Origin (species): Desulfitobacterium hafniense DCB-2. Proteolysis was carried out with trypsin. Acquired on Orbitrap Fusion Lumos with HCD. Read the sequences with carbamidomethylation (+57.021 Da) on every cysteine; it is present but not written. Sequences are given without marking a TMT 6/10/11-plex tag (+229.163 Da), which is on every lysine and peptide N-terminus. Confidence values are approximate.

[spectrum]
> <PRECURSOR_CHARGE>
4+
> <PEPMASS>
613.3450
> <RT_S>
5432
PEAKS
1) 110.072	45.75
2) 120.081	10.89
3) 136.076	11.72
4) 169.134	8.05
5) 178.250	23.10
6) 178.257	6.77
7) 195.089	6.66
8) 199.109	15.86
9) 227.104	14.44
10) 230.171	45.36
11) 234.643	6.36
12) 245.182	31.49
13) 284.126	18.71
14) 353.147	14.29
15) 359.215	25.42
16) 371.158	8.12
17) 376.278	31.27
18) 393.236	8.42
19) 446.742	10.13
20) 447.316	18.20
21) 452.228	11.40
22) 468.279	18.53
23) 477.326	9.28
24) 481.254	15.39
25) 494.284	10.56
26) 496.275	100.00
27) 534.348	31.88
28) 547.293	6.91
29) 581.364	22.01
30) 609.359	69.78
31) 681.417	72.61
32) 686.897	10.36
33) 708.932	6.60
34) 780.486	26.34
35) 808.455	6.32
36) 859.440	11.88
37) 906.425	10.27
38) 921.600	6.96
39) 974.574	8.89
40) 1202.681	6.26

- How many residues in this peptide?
  Residue count: 19.

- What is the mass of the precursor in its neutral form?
  With 1.00728 as the proton mass, (m/z − 1.00728) × 4 = 2449.351 Da.

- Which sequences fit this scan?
  1. EHLPEGSVLGLDGHVFSAK	99%

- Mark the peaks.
  110.072: imm H | 120.081: imm F | 195.089: internal GH | 199.109: internal PE-CO | 227.104: internal PE | 230.171: cleaved tag | 284.126: internal PEG | 359.215: b1 | 371.158: internal PEGS | 376.278: y1 | 446.742: b6++ | 447.316: y2 | 468.279: a2 | 481.254: b7-H2O++ | 496.275: b2 | 534.348: y3 | 581.364: a3 | 609.359: b3 | 681.417: y4 | 686.897: y11++ | 780.486: y5 | 808.455: y14++ | 974.574: y7 | 1202.681: y9

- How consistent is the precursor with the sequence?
  m/z (calc) = 613.3416; error = +5.6 ppm.

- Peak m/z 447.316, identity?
  The peak at m/z 447.316 comes from y2, that is, the last 2 residues (AK), charge 1+.

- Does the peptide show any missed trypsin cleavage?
  Zero.